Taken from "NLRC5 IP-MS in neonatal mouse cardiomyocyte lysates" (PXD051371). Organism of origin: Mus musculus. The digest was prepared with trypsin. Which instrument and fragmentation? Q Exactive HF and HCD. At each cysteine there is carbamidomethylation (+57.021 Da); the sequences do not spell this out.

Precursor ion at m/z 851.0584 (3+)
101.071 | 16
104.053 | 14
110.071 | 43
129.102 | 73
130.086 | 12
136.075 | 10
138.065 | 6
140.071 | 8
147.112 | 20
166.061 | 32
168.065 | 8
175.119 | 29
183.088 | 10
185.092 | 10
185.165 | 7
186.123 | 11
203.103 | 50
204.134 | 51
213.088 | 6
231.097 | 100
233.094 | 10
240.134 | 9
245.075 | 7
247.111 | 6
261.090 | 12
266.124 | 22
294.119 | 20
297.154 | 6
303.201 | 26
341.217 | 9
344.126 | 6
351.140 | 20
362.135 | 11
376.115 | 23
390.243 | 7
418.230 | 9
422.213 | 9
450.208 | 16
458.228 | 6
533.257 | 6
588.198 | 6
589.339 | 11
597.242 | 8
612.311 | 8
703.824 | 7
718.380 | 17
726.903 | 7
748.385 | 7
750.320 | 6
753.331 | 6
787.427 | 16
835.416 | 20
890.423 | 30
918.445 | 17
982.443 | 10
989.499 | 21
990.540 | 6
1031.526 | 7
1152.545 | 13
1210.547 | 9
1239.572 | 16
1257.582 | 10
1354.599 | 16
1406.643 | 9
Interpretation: (fo)-HQGVM(ox)VGMGQKDSYVGDEAQSKR
Est. probability: 90%
Modifications: formylation on the N-terminus and oxidation on M5; Elemental formula: C104H167N33O38S2; Precursor error: -2.3 ppm; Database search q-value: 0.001; Neutral mass: 2550.153 Da; Order taken from the database: V6-G7, M8-K11, G16-D17, A19-Q20, S21-K22
What each peak is:
101.071	imm Q
104.053	imm M
110.071	imm H
136.075	imm Y
138.065	a1
166.061	b1
175.119	y1
266.124	a2
294.119	b2
351.140	b3
390.243	y3
422.213	a4
450.208	b4
589.339	y5
597.242	b5
718.380	y6
753.331	b7
890.423	y8
989.499	y9
1152.545	y10
1239.572	y11
1354.599	y12